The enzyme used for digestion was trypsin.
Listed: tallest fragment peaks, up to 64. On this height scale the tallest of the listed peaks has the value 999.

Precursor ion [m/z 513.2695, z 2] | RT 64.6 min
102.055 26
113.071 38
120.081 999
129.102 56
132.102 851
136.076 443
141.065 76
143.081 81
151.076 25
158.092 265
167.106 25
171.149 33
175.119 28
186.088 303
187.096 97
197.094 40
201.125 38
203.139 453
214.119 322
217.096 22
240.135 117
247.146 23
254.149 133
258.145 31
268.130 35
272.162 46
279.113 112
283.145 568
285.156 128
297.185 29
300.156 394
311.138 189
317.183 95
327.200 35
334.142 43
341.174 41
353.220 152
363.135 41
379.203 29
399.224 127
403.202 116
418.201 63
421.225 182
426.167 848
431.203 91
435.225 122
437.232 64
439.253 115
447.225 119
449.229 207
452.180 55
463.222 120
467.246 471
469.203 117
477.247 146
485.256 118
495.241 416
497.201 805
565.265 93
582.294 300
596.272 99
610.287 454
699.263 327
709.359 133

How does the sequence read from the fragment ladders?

Charge 2+ and m/z 513.2695 put the neutral mass of the precursor at 1024.524 Da.

From a start of water plus a proton (19.018), the y ions read from the C-terminal end:
y1 132.102: +113.084 = L/I
y2 203.139: +71.037 = A
y3 317.183: +114.044 = N
Taking the last y ion from MH+ leaves 708.35 = residues not identified by this step

b fragments, read from the N-terminus, starting with one proton (1.007):
b2 311.138: +310.131 = a mass that would fit F + Y
b3 426.167: +115.029 = D
b4 497.201: +71.034 = A
b5 610.287: +113.086 = L/I
b6 709.359: +99.072 = V
Subtracting water and the last b ion from MH+: 298.16 = residues not identified by this step

These singly charged ions give only part of the sequence: (310.131 Da)DALVNAL. Each L may be isoleucine.

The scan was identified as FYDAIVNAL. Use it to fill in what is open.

310.131 Da is FY, whose residues add up to 310.132.
Whole peptide: calculated 1024.523 Da, measured 1024.524.

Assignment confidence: 99%
Fragment ions:
- 120.081: imm F
- 132.102: y1
- 426.167: b3
- 497.201: b4
- 283.145: a2
- 610.287: b5
- 203.139: y2
- 136.076: imm Y
- 300.156: y3-NH3
- 214.119: internal VN
- 186.088: internal NA
- 582.294: a5
- 158.092: internal NA-CO
- 311.138: b2
- 709.359: b6
- 285.156: internal VNA
- 399.224: y4-NH3
- 463.222: internal YDAI
- 317.183: y3
- 327.200: internal IVN